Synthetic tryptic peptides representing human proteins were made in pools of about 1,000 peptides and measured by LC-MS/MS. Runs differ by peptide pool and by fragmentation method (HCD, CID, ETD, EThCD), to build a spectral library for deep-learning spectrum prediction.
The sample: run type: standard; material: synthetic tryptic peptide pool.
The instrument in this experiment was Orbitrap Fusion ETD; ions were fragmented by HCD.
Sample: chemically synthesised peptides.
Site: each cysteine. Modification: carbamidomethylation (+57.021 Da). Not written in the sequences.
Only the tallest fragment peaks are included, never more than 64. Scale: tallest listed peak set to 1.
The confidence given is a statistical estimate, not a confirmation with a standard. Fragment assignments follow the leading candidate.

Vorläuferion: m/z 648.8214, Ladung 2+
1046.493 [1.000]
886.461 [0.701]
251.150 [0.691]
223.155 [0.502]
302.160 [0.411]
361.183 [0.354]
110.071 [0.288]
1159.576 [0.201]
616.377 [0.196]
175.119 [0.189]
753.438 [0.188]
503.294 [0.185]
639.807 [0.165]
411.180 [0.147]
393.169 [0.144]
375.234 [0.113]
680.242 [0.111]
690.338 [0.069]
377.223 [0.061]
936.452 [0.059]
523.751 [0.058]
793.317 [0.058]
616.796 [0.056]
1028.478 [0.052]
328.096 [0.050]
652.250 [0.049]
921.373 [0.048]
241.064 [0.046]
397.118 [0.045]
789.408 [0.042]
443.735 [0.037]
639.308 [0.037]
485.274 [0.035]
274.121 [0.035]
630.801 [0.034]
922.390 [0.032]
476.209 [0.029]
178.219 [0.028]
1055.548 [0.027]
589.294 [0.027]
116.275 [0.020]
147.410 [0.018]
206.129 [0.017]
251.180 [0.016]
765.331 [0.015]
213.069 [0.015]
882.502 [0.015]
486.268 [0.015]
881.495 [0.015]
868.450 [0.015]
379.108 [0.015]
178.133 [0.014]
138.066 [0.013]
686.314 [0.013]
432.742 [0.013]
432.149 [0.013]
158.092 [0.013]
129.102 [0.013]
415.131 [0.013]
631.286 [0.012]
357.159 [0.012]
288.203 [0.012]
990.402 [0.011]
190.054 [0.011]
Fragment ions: 175.119 [y1 +R] | 361.183 [y3 +GE] | 476.209 [y4 +D] | 589.294 [y5 +L] | 690.338 [y6 +T] | 789.408 [y7 +V] | 886.461 [y8 +P] | 443.735 [y8^2+] | 1046.493 [y9 +C] | 523.751 [y9^2+] | 1159.576 [y10 +L] | 251.150 [b2 +HL] | 411.180 [b3 +C] | 936.452 [b8] | 158.092 [y1-NH3] | 868.450 [y8-H2O] | 1028.478 [y9-H2O] | 393.169 [b3-H2O] | 223.155 [a2] | 274.121 [internal LC] | 357.159 [internal CPV] | 110.071 [immonium H]
Match: HLCPVTLDGER
Estimated probability: 0.99
Calculated mass: 1295.6292 Da | Explained intensity: 67% | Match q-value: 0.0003 | Measured neutral mass: 1295.628 Da